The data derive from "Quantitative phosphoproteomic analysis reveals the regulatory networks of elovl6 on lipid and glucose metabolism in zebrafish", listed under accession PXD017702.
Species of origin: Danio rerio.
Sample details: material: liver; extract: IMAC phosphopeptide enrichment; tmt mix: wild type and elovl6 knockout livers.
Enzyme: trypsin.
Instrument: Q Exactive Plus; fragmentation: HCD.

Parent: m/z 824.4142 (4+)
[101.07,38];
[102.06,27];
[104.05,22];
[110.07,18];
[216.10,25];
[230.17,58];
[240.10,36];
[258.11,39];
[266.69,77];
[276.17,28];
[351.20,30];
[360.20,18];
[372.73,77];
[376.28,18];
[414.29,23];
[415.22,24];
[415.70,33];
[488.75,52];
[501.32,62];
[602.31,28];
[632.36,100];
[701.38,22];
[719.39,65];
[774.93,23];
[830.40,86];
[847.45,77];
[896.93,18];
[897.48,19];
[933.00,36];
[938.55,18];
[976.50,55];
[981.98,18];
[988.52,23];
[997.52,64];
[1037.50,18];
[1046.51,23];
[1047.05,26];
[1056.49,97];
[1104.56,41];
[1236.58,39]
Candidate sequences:
1. (tmt)-ALSMSQEQVEAVK(tmt)TPT(ph)PEPQEAETR (95%)
2. (tmt)-ALSMSQEQVEAVK(tmt)T(ph)PTPEPQEAETR (5%)
Too few site-determining ions to place the modification firmly.
Molecular formula: C131[13C]8H231N34[15N]2O51PS; Calculated monoisotopic mass: 3293.6256 Da; Precursor mass error: +0.6 ppm; Matched intensity: 74%; Cleavages seen: 12 of 24; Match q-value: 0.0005; Precursor neutral mass: 3293.628 Da; Residues whose order the peaks leave open: A1-L2, E10-V12, K13-T16, P17-E18, P19-E23, T24-R25
Fragment ions (best match): 101.07 [imm. Q]; 102.06 [imm. E]; 104.05 [imm. M]; 216.10 [int(SQ)]; 230.17 [cleaved tag]; 240.10 [int(QE-H2O)]; 258.11 [int(QE)]; 276.17 [y(2)]; 414.29 [b(2)]; 415.70 [y(7)(2+)]; 501.32 [b(3)]; 632.36 [b(4)]; 701.38 [b(5)-H2O]; 719.39 [b(5)]; 830.40 [y(7)]; 847.45 [b(6)]; 896.93 [y(13)(2+)]; 897.48 [y(14)-H3PO4(2+)]; 933.00 [y(15)-H3PO4(2+)]; 976.50 [b(7)]; 997.52 [y(16)-H3PO4(2+)]; 1037.50 [y(16)-H2O(2+)]; 1046.51 [y(16)(2+)]; 1047.05 [y(17)-H3PO4(2+)]; 1056.49 [y(9)]; 1104.56 [b(8)]; 1236.58 [y(11)-H3PO4]